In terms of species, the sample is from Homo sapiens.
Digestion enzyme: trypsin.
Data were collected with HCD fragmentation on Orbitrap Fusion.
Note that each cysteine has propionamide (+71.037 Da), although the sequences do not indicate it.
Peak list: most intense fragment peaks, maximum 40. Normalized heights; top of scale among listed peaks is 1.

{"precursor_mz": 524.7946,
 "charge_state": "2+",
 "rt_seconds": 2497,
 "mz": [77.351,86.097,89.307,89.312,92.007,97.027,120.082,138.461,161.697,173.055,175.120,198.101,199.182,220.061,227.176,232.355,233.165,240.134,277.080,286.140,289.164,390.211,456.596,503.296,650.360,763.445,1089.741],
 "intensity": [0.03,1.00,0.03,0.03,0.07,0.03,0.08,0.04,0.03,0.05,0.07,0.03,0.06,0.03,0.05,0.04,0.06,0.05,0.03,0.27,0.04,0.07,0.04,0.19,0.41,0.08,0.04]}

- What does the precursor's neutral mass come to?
  From (m/z − 1.00728) × 2 we get 1047.575 Da.

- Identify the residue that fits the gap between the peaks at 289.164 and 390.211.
  The gap amounts to 101.047; the matching residue is threonine (T) at residue mass 101.048.

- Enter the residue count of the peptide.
  A total of 9 residues.

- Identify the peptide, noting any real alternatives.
  1. GDLLFLTNR 99%

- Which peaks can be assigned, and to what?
  * 175.120 = y1
* 289.164 = y2
* 390.211 = y3
* 503.296 = y4
* 650.360 = y5
* 763.445 = y6
* 173.055 = b2
* 286.140 = b3
* 199.182 = internal LL-CO
* 227.176 = internal LL
* 86.097 = imm. L/I
* 120.082 = imm. F